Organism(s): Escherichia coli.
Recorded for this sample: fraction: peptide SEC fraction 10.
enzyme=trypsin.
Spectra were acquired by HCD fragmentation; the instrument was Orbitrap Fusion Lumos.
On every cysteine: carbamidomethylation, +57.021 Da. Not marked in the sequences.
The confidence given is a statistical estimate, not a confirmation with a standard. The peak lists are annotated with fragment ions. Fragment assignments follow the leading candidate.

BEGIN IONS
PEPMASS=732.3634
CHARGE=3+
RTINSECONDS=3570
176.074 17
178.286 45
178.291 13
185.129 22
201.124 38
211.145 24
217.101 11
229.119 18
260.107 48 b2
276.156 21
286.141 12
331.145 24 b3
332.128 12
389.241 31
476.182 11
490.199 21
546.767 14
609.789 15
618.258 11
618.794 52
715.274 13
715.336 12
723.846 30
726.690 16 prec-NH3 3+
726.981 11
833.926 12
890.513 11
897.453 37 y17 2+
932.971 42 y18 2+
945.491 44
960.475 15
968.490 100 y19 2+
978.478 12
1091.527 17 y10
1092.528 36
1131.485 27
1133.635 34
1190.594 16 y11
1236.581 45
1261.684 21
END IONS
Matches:
1) MQAAGAQAYLVNTGWN[Deamidated]GTGKR (prob. 0.55)
2) MQAAGAQAYLVN[Deamidated]TGWNGTGKR (prob. 0.20)
Same sequence; the site is what is uncertain.
Measured neutral mass: 2194.068 Da